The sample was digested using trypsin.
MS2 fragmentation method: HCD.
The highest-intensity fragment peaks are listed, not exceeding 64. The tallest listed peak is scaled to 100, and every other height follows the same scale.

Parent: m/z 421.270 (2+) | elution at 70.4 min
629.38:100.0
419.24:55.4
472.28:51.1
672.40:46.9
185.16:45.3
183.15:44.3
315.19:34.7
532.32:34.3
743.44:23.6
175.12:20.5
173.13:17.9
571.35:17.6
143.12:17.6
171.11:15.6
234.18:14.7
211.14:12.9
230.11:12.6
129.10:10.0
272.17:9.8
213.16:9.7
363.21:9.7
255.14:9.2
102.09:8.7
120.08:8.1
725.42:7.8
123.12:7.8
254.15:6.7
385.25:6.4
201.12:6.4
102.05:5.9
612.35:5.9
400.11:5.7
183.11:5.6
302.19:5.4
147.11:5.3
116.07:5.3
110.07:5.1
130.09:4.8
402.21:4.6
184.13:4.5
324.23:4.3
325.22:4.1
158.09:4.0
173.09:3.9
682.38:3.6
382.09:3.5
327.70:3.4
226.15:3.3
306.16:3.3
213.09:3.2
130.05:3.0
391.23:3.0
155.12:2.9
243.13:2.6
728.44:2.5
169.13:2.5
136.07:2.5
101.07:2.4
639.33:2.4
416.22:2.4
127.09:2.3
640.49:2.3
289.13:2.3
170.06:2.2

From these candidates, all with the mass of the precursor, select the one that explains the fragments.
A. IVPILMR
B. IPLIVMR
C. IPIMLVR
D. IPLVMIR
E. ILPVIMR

Chosen: A (IVPILMR). Matched ions (b and y): 8 for A, 5 for B, 4 for C, 5 for D and 5 for E.

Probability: 99%
Fragment ions:
y1-NH3: 158.09
y1: 175.12
internal-PI-CO: 183.15
a2: 185.16
internal-PI: 211.14
b2: 213.16
y2-NH3: 289.13
y2: 306.16
y5²⁺: 315.19
internal-PIL: 324.23
y3-NH3: 402.21
y3: 419.24
y4: 532.32
y5-NH3: 612.35
y5: 629.38
y6: 728.44